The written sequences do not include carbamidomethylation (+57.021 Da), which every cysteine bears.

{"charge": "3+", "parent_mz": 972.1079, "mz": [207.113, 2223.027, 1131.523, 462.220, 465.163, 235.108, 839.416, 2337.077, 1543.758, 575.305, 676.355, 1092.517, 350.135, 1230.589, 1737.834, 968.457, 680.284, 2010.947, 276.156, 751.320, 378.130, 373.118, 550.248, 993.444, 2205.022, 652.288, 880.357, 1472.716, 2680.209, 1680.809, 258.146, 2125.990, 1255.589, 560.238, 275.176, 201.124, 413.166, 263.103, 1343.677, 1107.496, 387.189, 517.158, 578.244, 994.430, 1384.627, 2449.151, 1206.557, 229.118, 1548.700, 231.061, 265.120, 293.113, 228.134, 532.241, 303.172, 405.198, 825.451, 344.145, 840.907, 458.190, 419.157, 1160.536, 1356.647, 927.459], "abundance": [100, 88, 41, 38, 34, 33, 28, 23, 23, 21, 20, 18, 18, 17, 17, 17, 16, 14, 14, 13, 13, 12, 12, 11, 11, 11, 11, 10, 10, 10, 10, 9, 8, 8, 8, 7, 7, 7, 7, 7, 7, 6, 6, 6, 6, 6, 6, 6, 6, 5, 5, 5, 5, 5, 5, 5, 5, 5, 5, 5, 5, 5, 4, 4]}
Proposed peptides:
1. SFDDLNPDCLGHAELVYEYTLGEEK (firm)
PTMs: only the fixed ones
Molecular formula: C128H188N30O46S
Calculated monoisotopic mass: 2913.3015 Da
Precursor mass error: +0.1 ppm
Bond coverage: 21 of 24
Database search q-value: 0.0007
Protein: T-complex protein 1 subunit zeta (Cct6a, Q52KG9)
Location: 335-359
Species: Mus musculus
Stretches of unproven order: S1-F2, C9-L10, E24-K25
Peak labels: int DL-CO = 201.124, a2 = 207.113, int LN = 228.134, int DL = 229.118, int DD = 231.061, b2 = 235.108, y2-H2O = 258.146, int FD = 263.103, int YT = 265.120, y2 = 276.156, int YE = 293.113, int DDL = 344.145, b3 = 350.135, int PDC = 373.118, int FDD = 378.130, y3-H2O = 387.189, y3 = 405.198, int DDLN = 458.190, y4 = 462.220, b4 = 465.163, a5 = 550.248, b5-H2O = 560.238, y5 = 575.305, b5 = 578.244, y6 = 676.355, int PDCLGH = 680.284, y7 = 839.416, y14(2+) = 840.907, y8 = 968.457, y9 = 1131.523, y20-NH3(2+) = 1160.536, y10 = 1230.589, y11 = 1343.677, y12 = 1472.716, y13 = 1543.758, y14 = 1680.809, y15 = 1737.834, y17 = 2010.947, y18 = 2125.990, y19-H2O = 2205.022, y19 = 2223.027, y20 = 2337.077, y23 = 2680.209

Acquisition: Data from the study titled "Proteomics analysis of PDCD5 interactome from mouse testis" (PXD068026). Species: Mus musculus. Sample conditions: material: testis; genotype: wild type; extract: PDCD5 immunoprecipitate. Protease used: trypsin. Measurements were performed with Q Exactive Plus as the instrument. Multiply charged fragments may be listed at their singly charged m/z, since the data were charge-deconvoluted.